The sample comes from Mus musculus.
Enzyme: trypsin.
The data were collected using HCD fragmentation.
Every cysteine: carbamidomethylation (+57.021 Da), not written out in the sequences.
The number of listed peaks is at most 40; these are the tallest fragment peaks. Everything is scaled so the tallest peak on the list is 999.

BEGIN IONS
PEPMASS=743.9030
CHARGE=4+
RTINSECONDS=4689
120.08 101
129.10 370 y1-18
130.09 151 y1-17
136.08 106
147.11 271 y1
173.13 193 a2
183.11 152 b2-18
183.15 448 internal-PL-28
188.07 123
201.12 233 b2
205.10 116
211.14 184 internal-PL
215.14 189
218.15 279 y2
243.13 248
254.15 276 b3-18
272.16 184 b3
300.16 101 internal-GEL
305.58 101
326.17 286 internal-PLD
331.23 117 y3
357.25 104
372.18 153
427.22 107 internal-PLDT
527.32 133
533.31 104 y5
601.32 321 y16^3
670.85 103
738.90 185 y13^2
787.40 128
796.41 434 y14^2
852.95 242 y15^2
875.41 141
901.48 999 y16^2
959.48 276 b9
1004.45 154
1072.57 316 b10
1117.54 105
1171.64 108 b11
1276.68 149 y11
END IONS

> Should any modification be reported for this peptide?
No, none to report.

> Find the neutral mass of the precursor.
2971.583 Da. Working: subtract the proton mass 1.00728 from the m/z, then multiply by 4.

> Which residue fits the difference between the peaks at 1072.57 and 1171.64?
The separation is 99.07, consistent with valine (V) at residue mass 99.07.

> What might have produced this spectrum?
{"LSAIMEKGELVPLDTVLDMLRDAMLAK": "99%"}
Further peaks fit a co-eluting peptide: IEELEEEIEAER/2 at m/z 744.85, with b2 243.13, b3 372.18, y7 875.41, y8 1004.45, y9 1117.54